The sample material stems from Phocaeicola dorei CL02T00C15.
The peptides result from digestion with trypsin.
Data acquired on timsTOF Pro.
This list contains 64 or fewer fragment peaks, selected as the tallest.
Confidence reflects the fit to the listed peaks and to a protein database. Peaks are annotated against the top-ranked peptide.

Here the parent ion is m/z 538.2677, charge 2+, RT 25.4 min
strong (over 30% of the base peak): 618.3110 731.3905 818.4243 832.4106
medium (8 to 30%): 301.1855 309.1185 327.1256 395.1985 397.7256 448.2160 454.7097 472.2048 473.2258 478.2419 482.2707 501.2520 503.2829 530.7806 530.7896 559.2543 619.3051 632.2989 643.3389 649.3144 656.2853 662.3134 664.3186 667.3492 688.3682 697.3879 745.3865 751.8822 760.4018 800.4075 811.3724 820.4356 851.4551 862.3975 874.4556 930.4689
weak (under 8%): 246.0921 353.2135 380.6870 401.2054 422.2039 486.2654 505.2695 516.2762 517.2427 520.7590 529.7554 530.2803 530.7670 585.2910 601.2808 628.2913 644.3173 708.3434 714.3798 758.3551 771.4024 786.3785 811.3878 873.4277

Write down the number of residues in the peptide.
It contains 9 residues.

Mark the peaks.
y5+ at 618.31 | y7+ at 818.42 | y6+ at 731.39 | y4+ at 503.28 | internal IDDQ at 472.20 | b3-H2O+ at 327.13 | y7-H2O+ at 800.41 | y7-NH3++ at 401.21 | y6-NH3+ at 714.38 | y5-NH3+ at 601.28 | y4-NH3+ at 486.27 | parent-NH3++ at 529.76

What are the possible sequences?
EQSIDDQIK - high, 99%

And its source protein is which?
DUF4468 domain-containing protein (FSA04_13160, A0A5C6KT37), residues 249 to 257 (shared; other genes: 3).

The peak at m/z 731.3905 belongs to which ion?
The ion y6+ accounts for m/z 731.3905: the last 6 residues (IDDQIK), charge 1+.

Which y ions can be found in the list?
y4, y5, y6 and y7.

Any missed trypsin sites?
Missed cleavages: none.